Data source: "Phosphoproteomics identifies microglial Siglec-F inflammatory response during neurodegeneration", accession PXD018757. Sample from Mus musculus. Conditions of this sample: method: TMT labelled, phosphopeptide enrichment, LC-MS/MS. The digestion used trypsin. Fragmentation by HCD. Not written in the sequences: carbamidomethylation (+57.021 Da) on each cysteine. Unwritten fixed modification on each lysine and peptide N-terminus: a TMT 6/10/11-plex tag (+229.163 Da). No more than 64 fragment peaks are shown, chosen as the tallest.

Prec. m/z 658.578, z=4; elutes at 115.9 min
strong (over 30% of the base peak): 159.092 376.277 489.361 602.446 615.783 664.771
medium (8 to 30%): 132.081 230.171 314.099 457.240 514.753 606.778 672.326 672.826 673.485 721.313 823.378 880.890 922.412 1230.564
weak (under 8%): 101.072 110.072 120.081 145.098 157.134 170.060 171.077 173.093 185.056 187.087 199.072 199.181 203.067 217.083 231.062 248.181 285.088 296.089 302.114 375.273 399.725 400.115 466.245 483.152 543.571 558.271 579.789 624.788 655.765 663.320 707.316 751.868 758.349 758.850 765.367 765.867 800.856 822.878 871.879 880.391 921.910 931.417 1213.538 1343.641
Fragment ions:
101.072: Imm-Q
145.098: int. TA-CO
159.092: Imm-W
173.093: int. TA
185.056: int. DS-H2O
199.072: int. DT-H2O
203.067: int. DS
217.083: int. DT
230.171: tag ion
231.062: int. DD
302.114: int. WD
376.277: y1+
399.725: b6-H3PO4++
457.240: b7-H3PO4++
489.361: y2+
514.753: b8-H3PO4++
558.271: b9-H3PO4++
602.446: y3+
615.783: b10-H3PO4++
655.765: b10-H2O++
664.771: b10++
672.326: b11-H3PO4++
672.826: b11-H3PO4++ iso1
673.485: y4+
721.313: b11++
765.367: b12-H3PO4++
765.867: b12-H3PO4++ iso1
822.878: b13-H3PO4++
880.391: b14-H3PO4++
880.890: b14-H3PO4++ iso1
1230.564: b10-H3PO4+
1343.641: b11-H3PO4+
Suggested sequence: RGTGQS(ph)DDSDIWDDTALIK - 0.75 / RGT(ph)GQSDDSDIWDDTALIK - 0.25
Protein match: Survival motor neuron protein (Smn1, P97801); Protein positions: 20-38; Observed mass: 2630.283 Da